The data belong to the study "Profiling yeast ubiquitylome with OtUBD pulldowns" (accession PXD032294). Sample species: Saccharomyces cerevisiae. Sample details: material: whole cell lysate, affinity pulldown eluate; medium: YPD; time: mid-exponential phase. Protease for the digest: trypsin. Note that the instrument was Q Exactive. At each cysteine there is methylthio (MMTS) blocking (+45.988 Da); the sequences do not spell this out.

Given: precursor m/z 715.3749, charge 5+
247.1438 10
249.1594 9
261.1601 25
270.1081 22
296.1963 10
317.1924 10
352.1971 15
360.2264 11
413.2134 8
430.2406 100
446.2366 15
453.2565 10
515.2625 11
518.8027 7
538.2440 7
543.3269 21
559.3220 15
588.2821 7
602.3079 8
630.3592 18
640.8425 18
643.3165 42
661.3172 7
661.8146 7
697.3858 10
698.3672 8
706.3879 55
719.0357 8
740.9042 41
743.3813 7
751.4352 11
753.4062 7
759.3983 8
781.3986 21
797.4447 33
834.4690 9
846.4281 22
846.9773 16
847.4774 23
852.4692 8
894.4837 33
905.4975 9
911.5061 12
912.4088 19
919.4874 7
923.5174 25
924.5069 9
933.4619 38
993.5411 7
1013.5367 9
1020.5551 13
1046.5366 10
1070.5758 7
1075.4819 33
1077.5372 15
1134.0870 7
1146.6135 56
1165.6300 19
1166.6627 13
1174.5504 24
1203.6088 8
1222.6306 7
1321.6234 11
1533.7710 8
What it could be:
1) THLYQPGDYVFLVPVVFSNHIPETIYLPSAR (probable)
Mods: none
Calculated mass: 3571.8504 Da
Precursor mass error: -3.4 ppm
Explained intensity: 48%
Bond coverage: 13 of 30
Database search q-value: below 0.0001
Source protein: Protein ECM21 (ECM21, P38167)
Position in protein: 438-468
Organism: Saccharomyces cerevisiae
Stretches of unproven order: T1-L3, P6-D8, L12-V13, P14-H20, P22-I25, P28-R31
Fragment ions: 247.1438 is int VF, 261.1601 is int FL, 270.1081 is int PGD, 296.1963 is int VPV, 352.1971 is b3, 360.2264 is int VFL, 413.2134 is y4-NH3, 430.2406 is y4, 515.2625 is b4, 538.2440 is b9 2+, 543.3269 is y5, 630.3592 is y11 2+, 643.3165 is b5, 661.3172 is b11 2+, 661.8146 is b11 2+ isotope, 706.3879 is y6, 912.4088 is b8, 1020.5551 is y18 2+, 1075.4819 is b9, 1146.6135 is y10, 1174.5504 is b10, 1321.6234 is b11, 1533.7710 is b13